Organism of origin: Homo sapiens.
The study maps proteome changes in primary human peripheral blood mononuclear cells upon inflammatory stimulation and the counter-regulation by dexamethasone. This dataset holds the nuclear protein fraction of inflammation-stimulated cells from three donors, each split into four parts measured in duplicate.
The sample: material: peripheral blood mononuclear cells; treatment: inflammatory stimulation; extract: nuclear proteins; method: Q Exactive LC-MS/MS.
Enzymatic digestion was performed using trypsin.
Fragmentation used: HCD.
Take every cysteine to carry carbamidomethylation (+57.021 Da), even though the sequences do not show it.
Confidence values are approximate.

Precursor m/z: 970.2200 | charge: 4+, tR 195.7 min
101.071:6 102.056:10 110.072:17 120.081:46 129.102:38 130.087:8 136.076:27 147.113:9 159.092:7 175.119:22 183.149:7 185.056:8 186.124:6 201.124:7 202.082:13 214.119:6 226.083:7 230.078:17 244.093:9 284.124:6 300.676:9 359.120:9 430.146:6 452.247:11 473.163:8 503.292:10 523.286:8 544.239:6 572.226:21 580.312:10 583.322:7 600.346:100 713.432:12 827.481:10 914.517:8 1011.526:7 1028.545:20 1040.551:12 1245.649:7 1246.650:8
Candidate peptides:
1. DNENVVNEYSSELEKHQLYIDETVNSNIPTNLR at M+1: 0.90
Molecular formula: C165H258N46O62; Explained intensity: 66%; Bond coverage: 11 of 32; Protein: Fibrinogen beta chain (FGB, P02675); Residues: 164-196; Species: Homo sapiens; Measured neutral mass: 3876.851 Da (M+1 peak); Order not fixed by the main ion series: D1-N2, V6-V24, T30-L32
Annotated peaks:
101.071 6 immonium Q
102.056 10 immonium E
110.072 17 immonium H
120.081 46 ?
129.102 38 ?
130.087 8 ?
136.076 27 immonium Y
147.113 9 ?
159.092 7 ?
175.119 22 y1
183.149 7 ?
185.056 8 ?
186.124 6 internal NV-CO
201.124 7 internal TV
202.082 13 a2
214.119 6 internal NV
226.083 7 internal NE-H2O
230.078 17 b2
244.093 9 internal NE
284.124 6 ?
300.676 9 y5^2
359.120 9 b3
430.146 6 ?
452.247 11 ?
473.163 8 b4
503.292 10 y4
523.286 8 ?
544.239 6 a5
572.226 21 b5
580.312 10 ?
583.322 7 y5-NH3
600.346 100 y5
713.432 12 y6
827.481 10 y7
914.517 8 y8
1011.526 7 y9-NH3
1028.545 20 y9
1040.551 12 ?
1245.649 7 ?
1246.650 8 ?